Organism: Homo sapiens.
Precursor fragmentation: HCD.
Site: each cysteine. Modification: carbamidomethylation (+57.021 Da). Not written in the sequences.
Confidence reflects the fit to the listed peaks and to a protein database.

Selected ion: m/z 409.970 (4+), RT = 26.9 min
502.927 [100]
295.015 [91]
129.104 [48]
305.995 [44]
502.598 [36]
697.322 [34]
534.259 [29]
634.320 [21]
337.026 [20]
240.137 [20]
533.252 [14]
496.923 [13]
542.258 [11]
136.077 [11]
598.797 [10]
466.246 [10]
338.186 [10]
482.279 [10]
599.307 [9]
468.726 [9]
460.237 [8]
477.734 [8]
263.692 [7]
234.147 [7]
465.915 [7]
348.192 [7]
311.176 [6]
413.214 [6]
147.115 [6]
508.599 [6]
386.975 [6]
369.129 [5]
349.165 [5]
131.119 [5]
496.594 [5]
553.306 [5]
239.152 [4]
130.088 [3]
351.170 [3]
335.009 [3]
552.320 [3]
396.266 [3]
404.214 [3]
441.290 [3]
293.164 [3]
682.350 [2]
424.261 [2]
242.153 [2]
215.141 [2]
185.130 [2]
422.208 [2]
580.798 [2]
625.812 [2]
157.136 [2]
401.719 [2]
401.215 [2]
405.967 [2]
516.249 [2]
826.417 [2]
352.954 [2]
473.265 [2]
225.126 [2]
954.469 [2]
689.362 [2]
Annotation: y1 +K = 147.115, y2 +S = 234.147, y3 +N = 348.192, y5 +GE = 534.259, y6 +Y = 697.322, y6(2+) = 349.165, y7(2+) +K = 413.214, y8 +E = 954.469, y8(2+) = 477.734, y9(2+) +E = 542.258, y10(2+) +L = 598.797, y11(2+) +A = 634.320, y12(3+) +K = 465.915, y13(3+) +Q = 508.599, b2 +LQ = 242.153, b4 +KA = 441.290, b9(2+) = 552.320, y1-H2O = 129.104, y1-NH3 = 130.088, y5-H2O = 516.249, y8-H2O(2+) = 468.726, y9-H2O(2+) = 533.252, y11-NH3(2+) = 625.812, y12-H2O(2+) = 689.362, b2-NH3 = 225.126, b4-NH3 = 424.261, immonium Y = 136.077, y12(3+) 13C = 466.246
Peptide call: LQKALEEKYGENSK - very high
Modifications: none | Matched intensity: 38% | Backbone bonds with an ion: 12 of 13 | Neutral mass: 1635.851 Da